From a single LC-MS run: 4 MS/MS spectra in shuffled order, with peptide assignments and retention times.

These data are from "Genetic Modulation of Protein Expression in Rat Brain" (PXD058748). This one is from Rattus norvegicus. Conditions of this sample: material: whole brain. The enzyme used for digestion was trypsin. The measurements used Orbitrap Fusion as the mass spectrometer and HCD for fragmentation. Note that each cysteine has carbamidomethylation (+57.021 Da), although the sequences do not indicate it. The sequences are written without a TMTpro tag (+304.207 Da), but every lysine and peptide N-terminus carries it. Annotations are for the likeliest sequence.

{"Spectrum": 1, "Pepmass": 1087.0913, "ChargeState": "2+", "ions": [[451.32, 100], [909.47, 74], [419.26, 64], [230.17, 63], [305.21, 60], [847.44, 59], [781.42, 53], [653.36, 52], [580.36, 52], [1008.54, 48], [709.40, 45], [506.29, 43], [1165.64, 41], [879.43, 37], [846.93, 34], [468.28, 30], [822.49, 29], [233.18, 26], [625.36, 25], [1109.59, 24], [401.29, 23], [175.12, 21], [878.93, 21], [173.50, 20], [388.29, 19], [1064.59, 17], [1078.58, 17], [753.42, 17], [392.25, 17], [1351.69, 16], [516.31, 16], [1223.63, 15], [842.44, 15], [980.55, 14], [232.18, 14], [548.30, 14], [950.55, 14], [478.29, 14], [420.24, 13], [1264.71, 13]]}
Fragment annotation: 451.32: y1 +K | 580.36: y2 +E | 709.40: y3 +E | 822.49: y4 +L | 950.55: y5 +Q | 1064.59: y6 +N | 1165.64: y7 +T | 1264.71: y8 +V | 419.26: b1 +N | 506.29: b2 +S | 653.36: b3 +F | 781.42: b4 +Q | 909.47: b5 +Q | 1008.54: b6 +V | 1109.59: b7 +T | 1223.63: b8 +N | 1351.69: b9 +Q | 478.29: a2 | 625.36: a3 | 753.42: a4 | 980.55: a6 | 1078.58: prec-NH3++ | 305.21: tag ion
Proposed sequence: NSFQQVTNQLEEK 0.99
RT (min): 69.9

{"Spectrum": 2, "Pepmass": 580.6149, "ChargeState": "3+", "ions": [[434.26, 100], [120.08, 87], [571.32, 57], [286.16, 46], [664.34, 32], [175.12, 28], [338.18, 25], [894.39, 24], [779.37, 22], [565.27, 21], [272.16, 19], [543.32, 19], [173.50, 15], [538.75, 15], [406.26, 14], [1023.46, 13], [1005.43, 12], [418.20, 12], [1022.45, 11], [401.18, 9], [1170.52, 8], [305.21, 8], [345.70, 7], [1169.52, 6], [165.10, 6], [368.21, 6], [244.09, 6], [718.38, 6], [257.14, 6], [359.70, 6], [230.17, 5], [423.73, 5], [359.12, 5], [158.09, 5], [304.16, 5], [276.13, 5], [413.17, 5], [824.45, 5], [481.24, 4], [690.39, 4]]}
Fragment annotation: 175.12: y1 +R | 304.16: y2 +E | 418.20: y3 +N | 565.27: y4 +F | 664.34: y5 +V | 779.37: y6 +D | 894.39: y7 +D | 1022.45: y8 +Q | 1169.52: y9 +F | 434.26: b1 +E | 571.32: b2 +H | 286.16: b2++ | 718.38: b3 +F | 359.70: b3++ | 423.73: b4++ +Q | 481.24: b5++ +D | 538.75: b6++ +D | 158.09: y1-NH3 | 401.18: y3-NH3 | 1005.43: y8-NH3 | 406.26: a1 | 543.32: a2 | 690.39: a3 | 244.09: int(QD) | 276.13: int(FQ) | 359.12: int(QDD) | 120.08: F immonium | 305.21: tag ion | 1023.46: y8 iso1 | 1170.52: y9 iso1
Proposed sequence: EHFQDDVFNER 0.99
RT (min): 37.4

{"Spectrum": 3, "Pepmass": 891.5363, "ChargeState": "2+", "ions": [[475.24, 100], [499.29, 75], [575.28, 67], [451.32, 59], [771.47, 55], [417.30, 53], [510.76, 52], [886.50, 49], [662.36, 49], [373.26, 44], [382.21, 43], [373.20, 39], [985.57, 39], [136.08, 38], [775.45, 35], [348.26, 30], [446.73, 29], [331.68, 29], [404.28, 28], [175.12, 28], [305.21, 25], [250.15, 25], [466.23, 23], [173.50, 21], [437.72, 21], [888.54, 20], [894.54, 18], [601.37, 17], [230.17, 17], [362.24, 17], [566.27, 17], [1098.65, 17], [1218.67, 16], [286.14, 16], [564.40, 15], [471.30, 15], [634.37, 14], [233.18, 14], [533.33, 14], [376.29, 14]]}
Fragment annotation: 451.32: y1 +K | 564.40: y2 +I | 894.54: y5 +CGL | 404.28: b1 +V | 533.33: b2 +E | 662.36: b3 +E | 775.45: b4 +I | 888.54: b5 +I | 1218.67: b8 +CGL | 376.29: a1 | 634.37: a3 | 305.21: tag ion
Proposed sequence: VEEIICGLIK 0.99
RT (min): 97.3

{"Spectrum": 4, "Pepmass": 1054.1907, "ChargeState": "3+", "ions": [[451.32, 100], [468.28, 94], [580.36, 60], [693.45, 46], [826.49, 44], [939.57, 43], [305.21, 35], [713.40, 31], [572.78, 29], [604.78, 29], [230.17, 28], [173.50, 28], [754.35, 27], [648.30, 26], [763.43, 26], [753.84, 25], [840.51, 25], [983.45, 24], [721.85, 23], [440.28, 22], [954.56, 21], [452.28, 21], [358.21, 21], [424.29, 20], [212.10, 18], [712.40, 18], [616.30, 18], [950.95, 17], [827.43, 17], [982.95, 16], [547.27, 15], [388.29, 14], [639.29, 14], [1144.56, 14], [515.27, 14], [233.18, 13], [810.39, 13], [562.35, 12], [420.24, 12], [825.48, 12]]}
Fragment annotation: 451.32: y1 +K | 580.36: y2 +E | 693.45: y3 +L | 840.51: y4 +F | 954.56: y5 +N | 452.28: b1 +F | 712.40: b3 +M[+15.9949]L | 827.43: b4 +D | 547.27: b6++ +HE | 604.78: b7++ +D | 648.30: b8++ +S | 753.84: b10++ +PN | 810.39: b11++ +L | 982.95: b14++ +TED | 562.35: y2-H2O | 763.43: b4-CH4SO | 1144.56: b7-CH4SO | 639.29: b8-H2O++ | 424.29: a1 | 212.10: int(PN) | 305.21: tag ion | 754.35: b10++ iso1 | 983.45: b14++ iso1
Proposed sequence: FM[+15.9949]LDHEDSPNLTEDLENFLEK 0.99
RT (min): 96.9